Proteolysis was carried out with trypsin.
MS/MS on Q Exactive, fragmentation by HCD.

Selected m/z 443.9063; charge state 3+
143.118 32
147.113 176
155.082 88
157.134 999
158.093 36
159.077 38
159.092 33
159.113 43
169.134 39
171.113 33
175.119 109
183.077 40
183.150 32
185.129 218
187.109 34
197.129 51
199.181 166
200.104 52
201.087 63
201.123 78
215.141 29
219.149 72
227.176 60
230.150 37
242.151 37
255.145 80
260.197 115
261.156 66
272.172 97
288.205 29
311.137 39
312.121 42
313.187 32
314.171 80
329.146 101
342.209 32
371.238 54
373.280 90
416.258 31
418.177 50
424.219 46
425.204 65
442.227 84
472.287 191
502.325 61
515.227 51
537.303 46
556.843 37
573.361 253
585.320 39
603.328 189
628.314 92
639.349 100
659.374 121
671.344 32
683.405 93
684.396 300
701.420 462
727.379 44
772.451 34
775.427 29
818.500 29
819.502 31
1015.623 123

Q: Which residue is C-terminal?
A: It is arginine (R).

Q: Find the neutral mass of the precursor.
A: 1328.697 Da, found by subtracting 1.00728 from the m/z and multiplying the difference by 3.

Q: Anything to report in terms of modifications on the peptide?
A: Yes. On the peptide: carbamidomethylation on C2.

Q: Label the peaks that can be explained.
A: 175.119 (y1 +R), 272.172 (y2 +P), 371.238 (y3 +V), 472.287 (y4 +T), 603.328 (y5 +M), 418.177 (b3 +KC[+57.0215]E), 515.227 (b4 +P), 628.314 (b5 +I), 727.379 (b6 +V), 158.093 (y1-NH3), 255.145 (y2-NH3), 585.320 (y5-H2O)

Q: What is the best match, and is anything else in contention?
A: KC[+57.0215]EPIVMTVPR - 0.99

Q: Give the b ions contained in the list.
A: b3, b4, b5 and b6.